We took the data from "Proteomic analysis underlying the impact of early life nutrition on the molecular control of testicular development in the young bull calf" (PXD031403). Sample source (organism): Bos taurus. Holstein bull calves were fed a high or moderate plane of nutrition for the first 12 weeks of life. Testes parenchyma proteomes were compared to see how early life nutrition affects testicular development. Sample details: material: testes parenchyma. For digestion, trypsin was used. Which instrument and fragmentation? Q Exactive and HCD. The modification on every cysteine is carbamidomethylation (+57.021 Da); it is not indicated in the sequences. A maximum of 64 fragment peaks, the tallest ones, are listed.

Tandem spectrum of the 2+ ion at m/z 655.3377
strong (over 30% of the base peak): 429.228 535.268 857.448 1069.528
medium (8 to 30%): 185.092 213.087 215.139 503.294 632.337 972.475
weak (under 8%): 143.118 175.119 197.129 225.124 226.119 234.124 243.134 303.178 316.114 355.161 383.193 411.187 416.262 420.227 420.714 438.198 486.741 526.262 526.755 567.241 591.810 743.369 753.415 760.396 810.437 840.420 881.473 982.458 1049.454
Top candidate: SPPQPPRPDYR, possible
Ions assigned: y1 (175.119), b2 (185.092), b8-H2O²⁺ (420.227), b8-NH3²⁺ (420.714), b8²⁺ (429.228), b9²⁺ (486.741), b7-NH3 (743.369), b7 (760.396), b8-NH3 (840.420), b8 (857.448), b9 (972.475)